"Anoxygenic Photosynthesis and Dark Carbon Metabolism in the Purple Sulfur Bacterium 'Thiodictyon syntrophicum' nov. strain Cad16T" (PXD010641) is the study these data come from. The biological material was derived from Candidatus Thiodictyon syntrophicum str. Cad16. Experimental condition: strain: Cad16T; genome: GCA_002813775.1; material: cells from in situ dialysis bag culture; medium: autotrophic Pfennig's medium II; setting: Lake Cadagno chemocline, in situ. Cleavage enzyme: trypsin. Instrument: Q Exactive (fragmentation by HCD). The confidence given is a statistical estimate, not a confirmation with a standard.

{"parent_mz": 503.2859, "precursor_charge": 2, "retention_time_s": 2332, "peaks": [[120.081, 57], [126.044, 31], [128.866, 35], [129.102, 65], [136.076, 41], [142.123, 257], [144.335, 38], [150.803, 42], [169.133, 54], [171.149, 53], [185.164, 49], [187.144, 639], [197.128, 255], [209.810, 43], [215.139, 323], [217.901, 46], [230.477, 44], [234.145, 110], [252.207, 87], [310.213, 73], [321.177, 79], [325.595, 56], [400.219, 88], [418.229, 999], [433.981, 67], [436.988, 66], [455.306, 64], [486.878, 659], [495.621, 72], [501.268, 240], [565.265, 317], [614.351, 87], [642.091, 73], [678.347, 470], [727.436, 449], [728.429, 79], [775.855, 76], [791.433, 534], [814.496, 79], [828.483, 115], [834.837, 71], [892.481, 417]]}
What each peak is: 129.102 [y1-H2O]; 187.144 [a2]; 197.128 [b2-H2O]; 215.139 [b2]; 234.145 [y2]; 310.213 [b3-H2O]; 321.177 [y3]; 400.219 [y4-H2O]; 418.229 [y4]; 501.268 [y5-CH4SO]; 565.265 [y5]; 614.351 [y6-CH4SO]; 678.347 [y6]; 727.436 [y7-CH4SO]; 791.433 [y7]; 828.483 [y8-CH4SO]; 892.481 [y8]
Ranked matches:
1. ITILM[+15.9949]PSSK (99%)
Chemical formula: C44H80N10O14S
Calculated mass: 1004.5576 Da
Explained intensity: 70%
Cleavages seen: 7 of 8
From protein: Small ribosomal subunit protein uS8 (rpsH, A0A2K8UDU6)
Species: Candidatus Thiodictyon